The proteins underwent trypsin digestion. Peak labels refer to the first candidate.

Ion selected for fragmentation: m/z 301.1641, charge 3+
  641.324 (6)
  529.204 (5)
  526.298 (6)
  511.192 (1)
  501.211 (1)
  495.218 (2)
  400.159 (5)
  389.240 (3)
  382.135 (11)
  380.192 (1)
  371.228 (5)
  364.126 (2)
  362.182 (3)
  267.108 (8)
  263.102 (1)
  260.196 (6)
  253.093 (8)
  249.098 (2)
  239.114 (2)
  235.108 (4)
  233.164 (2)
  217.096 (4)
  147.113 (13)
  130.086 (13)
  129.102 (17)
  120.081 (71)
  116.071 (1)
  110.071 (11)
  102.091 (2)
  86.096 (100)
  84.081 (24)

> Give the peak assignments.
- L/I immonium, 86.096
- F immonium, 120.081
- K-NH3 immonium, 84.081
- y1-H2O+, 129.102
- y1-NH3+, 130.086
- y1+, 147.113
- internal DHE, 382.135
- H immonium, 110.071
- internal DH, 253.093
- internal HE, 267.108
- y4+, 526.298
- y5+, 641.324
- y2+, 260.196
- internal FDH, 400.159
- y3-H2O+, 371.228
- internal FDHE, 529.204
- internal FD-CO, 235.108
- y3+, 389.240
- internal HEL-H2O, 362.182
- internal DHEL, 495.218
- internal HE-CO, 239.114
- internal DHE-H2O, 364.126
- a2+, 233.164
- internal HE-H2O, 249.098
- internal HEL, 380.192
- internal FD, 263.102

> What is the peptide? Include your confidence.
* LFDHELK (prob. 99%)

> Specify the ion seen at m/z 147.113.
The ion observed at m/z 147.113 is y1+. It represents the last residue (K), charge 1+.

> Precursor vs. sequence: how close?
From the calculated m/z, 301.1641, an error of -0.1 ppm follows.